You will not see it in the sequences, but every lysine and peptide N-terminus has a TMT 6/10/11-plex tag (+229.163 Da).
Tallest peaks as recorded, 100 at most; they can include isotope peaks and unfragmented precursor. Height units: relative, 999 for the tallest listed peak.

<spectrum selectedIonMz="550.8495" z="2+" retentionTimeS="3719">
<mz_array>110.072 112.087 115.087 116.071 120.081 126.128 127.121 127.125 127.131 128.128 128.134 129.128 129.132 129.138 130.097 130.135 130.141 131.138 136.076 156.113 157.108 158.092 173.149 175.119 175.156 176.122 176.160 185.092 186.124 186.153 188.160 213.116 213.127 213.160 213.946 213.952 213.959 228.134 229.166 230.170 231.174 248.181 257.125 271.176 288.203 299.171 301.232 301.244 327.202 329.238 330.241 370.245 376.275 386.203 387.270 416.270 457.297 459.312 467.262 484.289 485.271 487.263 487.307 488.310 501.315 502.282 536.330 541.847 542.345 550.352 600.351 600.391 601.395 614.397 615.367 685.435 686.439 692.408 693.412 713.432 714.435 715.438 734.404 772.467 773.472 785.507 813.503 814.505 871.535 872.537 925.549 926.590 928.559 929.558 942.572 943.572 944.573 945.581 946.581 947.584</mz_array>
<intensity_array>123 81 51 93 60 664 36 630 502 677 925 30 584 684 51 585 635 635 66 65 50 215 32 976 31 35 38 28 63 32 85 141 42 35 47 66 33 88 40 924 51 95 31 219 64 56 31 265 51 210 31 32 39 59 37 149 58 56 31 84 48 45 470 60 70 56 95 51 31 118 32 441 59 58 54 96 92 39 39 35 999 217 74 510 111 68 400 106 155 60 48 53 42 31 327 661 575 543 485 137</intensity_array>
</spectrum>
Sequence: VSALNVLR [99%]
Chemical formula: C46[13C]4H90N13[15N]O13; Precursor error: -6.5 ppm; Explained intensity: 73%; Bond coverage: 7 of 7; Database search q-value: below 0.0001; From protein: Solute carrier family 25 member 12 (SLC25A12, F6Z6J3); Taxon: Equus caballus; Measured neutral mass: 1099.684 Da; Order not fixed by the main ion series: none
Fragment annotation: 112.087 = R-NH3 immonium; 126.128 = tag reporter; 127.121 = tag reporter; 127.125 = tag reporter; 127.131 = tag reporter; 128.128 = tag reporter; 128.134 = tag reporter; 129.128 = tag reporter; 129.132 = tag reporter; 129.138 = tag reporter; 130.135 = tag reporter; 130.141 = tag reporter; 131.138 = tag reporter; 157.108 = y1-H2O; 158.092 = y1-NH3; 175.119 = y1; 176.122 = y1 iso1; 213.160 = VL internal; 228.134 = LN internal; 230.170 = whole tag; 231.174 = whole tag iso1; 271.176 = y2-NH3; 288.203 = y2; 299.171 = ALN internal; 301.244 = a1; 327.202 = LNV internal; 329.238 = b1; 330.241 = b1 iso1; 370.245 = y3-NH3; 386.203 = SALN internal; 387.270 = y3; 416.270 = b2; 459.312 = a3; 484.289 = y4-NH3; 487.307 = b3; 488.310 = b3 iso1; 501.315 = y4; 541.847 = precursor-H2O^2+; 542.345 = precursor-H2O^2+ iso1; 600.391 = b4; 601.395 = b4 iso1; 614.397 = y5; 685.435 = y6; 686.439 = a5; 714.435 = b5; 715.438 = b5 iso1; 772.467 = y7; 773.472 = y7 iso1; 785.507 = a6; 813.503 = b6; 814.505 = b6 iso1; 926.590 = b7

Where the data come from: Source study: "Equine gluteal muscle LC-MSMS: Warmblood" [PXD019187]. Sample species: Equus caballus. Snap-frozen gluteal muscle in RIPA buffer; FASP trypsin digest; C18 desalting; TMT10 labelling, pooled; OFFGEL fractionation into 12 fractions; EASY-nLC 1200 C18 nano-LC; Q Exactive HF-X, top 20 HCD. Cleavage enzyme: trypsin.